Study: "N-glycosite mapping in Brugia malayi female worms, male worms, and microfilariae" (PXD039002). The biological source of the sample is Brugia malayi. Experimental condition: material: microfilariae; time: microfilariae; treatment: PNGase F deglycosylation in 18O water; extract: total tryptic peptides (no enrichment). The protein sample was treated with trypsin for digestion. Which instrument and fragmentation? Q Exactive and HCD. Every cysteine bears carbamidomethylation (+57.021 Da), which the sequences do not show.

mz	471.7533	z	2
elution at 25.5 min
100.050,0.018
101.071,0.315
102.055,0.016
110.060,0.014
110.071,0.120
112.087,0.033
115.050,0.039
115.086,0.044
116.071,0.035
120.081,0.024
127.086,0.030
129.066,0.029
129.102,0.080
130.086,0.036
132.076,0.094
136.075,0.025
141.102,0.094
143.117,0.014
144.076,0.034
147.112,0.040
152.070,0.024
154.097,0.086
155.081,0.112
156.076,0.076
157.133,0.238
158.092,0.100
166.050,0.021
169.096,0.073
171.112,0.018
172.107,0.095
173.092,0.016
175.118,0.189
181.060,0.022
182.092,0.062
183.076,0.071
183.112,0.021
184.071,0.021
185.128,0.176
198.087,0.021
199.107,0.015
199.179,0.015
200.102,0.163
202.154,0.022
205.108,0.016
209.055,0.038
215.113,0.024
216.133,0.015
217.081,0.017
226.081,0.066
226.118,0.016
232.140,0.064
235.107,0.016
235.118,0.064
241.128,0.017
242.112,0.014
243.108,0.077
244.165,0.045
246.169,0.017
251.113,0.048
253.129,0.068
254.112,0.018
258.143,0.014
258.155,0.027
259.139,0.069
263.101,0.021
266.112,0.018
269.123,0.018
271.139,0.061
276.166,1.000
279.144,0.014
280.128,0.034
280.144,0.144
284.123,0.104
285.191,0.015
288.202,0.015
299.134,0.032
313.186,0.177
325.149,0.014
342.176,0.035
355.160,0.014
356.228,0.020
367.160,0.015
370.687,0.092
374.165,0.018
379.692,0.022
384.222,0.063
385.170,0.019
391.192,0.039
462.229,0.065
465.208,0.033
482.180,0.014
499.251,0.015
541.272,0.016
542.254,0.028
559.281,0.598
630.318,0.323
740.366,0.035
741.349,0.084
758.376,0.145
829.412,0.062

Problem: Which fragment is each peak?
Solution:
  175.118 y1
  276.166 y2
  391.192 y3
  462.229 y4
  559.281 y5
  280.144 y5^2+
  630.318 y6
  758.376 y7
  379.692 y7^2+
  829.412 y8
  185.128 b2
  313.186 b3
  384.222 b4
  158.092 y1-17
  258.155 y2-18
  259.139 y2-17
  374.165 y3-17
  541.272 y5-18
  542.254 y5-17
  271.139 y5-18^2+
  740.366 y7-18
  741.349 y7-17
  370.687 y7-18^2+
  157.133 a2
  285.191 a3
  356.228 a4
  141.102 int. AP-28
  169.096 int. AP
  172.107 int. AQ-28
  200.102 int. AQ
  217.081 int. DT
  284.123 int. PAD
  355.160 int. APAD
  385.170 int. PADT
  101.071 Imm-Q
  112.087 Imm-R-17

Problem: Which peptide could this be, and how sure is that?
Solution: LAQAPADTR
Confidence: very strong

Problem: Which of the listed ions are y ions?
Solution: y1, y2, y3, y4, y5, y6, y7 and y8.

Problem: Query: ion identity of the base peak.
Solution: The peak at m/z 276.166 is the ion y2, which here means the last 2 residues (TR), charge 1+.